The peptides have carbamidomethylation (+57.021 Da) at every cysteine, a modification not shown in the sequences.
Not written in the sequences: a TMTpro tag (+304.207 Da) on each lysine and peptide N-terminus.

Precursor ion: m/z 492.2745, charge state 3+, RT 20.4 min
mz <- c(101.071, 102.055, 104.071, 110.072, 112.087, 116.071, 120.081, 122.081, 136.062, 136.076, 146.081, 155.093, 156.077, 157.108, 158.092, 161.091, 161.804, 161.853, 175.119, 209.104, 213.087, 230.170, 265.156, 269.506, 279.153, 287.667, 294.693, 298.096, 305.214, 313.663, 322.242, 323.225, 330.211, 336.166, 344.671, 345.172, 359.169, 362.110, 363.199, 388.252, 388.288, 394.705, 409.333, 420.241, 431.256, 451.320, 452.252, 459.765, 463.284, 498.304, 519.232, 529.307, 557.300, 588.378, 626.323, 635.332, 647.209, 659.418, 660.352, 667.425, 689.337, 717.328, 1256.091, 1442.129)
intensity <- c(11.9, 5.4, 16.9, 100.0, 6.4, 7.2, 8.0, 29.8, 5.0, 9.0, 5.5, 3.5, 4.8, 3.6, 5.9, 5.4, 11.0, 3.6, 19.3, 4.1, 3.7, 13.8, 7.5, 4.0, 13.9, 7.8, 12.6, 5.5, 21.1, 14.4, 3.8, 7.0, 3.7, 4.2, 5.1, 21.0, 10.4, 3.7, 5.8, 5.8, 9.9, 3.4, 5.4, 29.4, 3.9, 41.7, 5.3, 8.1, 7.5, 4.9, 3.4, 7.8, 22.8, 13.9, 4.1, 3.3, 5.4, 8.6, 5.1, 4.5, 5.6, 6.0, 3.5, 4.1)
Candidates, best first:
* DHCVAHK (98%)
PTMs: only the fixed ones; Matched intensity: 48%; Cleavages seen: 6 of 6; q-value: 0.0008; Order not shown by the fragments: none
Ions assigned: imm. H at 110.072; y1 at 451.320; b1 at 420.241; b2 at 557.300; tag ion at 305.214; y2 at 588.378; b2^2 at 279.153; y2^2 at 294.693; b3^2 at 359.169; y3 at 659.418; y5^2 at 459.765; a2 at 529.307; b3 at 717.328; a3 at 689.337; int HC at 298.096; int AH at 209.104; y3^2 at 330.211

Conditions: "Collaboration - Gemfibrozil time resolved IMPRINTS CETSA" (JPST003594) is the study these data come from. Origin (species): Homo sapiens. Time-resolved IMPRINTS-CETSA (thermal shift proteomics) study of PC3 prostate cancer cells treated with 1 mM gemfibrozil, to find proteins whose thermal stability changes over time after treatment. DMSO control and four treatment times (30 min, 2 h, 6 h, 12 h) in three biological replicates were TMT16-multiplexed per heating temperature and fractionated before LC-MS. Sample details: strain: PC3; fraction: 7. enzyme=trypsin. These are HCD spectra acquired on Q Exactive.